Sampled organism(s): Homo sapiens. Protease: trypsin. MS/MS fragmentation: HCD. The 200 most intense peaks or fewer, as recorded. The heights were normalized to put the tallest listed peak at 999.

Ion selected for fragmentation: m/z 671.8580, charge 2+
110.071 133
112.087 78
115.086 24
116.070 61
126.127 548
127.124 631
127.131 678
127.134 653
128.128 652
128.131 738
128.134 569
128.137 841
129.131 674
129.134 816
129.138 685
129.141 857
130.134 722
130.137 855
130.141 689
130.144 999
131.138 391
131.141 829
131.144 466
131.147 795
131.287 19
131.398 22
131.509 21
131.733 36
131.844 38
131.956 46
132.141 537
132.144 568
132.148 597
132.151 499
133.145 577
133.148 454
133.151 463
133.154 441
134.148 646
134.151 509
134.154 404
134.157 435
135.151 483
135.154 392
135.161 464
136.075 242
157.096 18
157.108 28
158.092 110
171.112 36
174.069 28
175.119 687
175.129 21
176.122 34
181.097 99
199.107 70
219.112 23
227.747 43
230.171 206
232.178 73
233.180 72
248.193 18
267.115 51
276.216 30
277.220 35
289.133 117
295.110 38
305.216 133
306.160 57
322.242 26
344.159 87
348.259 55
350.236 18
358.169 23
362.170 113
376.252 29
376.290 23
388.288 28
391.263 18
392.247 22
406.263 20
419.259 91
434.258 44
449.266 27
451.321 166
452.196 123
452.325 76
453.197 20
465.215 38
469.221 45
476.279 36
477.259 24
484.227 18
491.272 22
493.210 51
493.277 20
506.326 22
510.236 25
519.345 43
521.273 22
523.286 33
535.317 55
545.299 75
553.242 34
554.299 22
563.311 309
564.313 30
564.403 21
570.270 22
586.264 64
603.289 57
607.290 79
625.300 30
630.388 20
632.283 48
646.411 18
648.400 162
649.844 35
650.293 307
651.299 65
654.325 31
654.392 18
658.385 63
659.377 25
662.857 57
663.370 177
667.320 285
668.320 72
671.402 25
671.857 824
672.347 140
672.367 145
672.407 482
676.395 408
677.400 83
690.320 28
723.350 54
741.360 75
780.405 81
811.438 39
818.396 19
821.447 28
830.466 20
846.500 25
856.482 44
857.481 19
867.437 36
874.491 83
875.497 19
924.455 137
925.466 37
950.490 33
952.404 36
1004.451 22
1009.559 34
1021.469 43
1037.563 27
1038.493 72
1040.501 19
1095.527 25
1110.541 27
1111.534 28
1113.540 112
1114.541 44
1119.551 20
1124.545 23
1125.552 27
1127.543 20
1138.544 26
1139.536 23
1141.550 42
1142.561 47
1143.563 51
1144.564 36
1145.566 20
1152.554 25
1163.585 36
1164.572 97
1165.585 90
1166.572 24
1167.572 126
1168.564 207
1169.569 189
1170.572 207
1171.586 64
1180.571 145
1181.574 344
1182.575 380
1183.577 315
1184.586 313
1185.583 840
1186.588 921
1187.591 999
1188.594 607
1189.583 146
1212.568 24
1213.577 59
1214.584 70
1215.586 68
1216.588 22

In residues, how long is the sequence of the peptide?
The peptide has 9 residues.

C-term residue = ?
Residue: arginine (R).

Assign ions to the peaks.
175.12  y(1) +R
306.16  y(2) +M
469.22  y(3) +Y
570.27  y(4) +T
667.32  y(5) +P
780.41  y(6) +I
867.44  y(7) +S
924.46  y(8) +G
419.26  b(1) +[TMTpro]-N
476.28  b(2) +G
563.31  b(3) +S
676.40  b(4) +I
874.49  b(6) +PT
1037.56  b(7) +Y
157.11  y(1)-H2O
158.09  y(1)-NH3
289.13  y(2)-NH3
452.20  y(3)-NH3
553.24  y(4)-NH3
650.29  y(5)-NH3
545.30  b(3)-H2O
658.39  b(4)-H2O
659.38  b(4)-NH3
856.48  b(6)-H2O
391.26  a(1)
535.32  a(3)
648.40  a(4)
846.50  a(6)
1009.56  a(7)
662.86  precursor-H2O++
671.86  precursor++
344.16  internal PTY-H2O
362.17  internal PTY
493.21  internal PTYM
112.09  imm. R-NH3
136.08  imm. Y
305.22  cleaved tag
126.13  tag reporter
127.12  tag reporter
127.13  tag reporter
127.13  tag reporter
128.13  tag reporter
128.13  tag reporter
128.13  tag reporter
128.14  tag reporter
129.13  tag reporter
129.13  tag reporter
129.14  tag reporter
129.14  tag reporter
130.13  tag reporter
130.14  tag reporter
130.14  tag reporter
130.14  tag reporter
131.14  tag reporter
131.14  tag reporter
131.14  tag reporter
131.15  tag reporter
132.14  tag reporter
132.14  tag reporter
132.15  tag reporter
132.15  tag reporter
133.15  tag reporter
133.15  tag reporter
133.15  tag reporter
133.15  tag reporter
134.15  tag reporter
134.15  tag reporter
134.15  tag reporter
134.16  tag reporter
135.15  tag reporter
135.15  tag reporter
135.16  tag reporter
176.12  y(1) 13C
453.20  y(3)-NH3 13C
564.31  b(3) 13C
651.30  y(5)-NH3 13C
668.32  y(5) 13C
677.40  b(4) 13C
857.48  b(6)-H2O 13C
875.50  b(6) 13C
925.47  y(8) 13C

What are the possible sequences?
[TMTpro]-NGSIPTYMR
Posterior probability: 99%

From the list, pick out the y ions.
y1, y2, y3, y4, y5, y6, y7 and y8.

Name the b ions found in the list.
b1, b2, b3, b4, b6 and b7.

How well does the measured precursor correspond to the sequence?
Against the calculated m/z of 671.8591, the error is -1.6 ppm.

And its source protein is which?
CLIP-associating protein 2 (CLASP2, O75122), residues 642 to 650.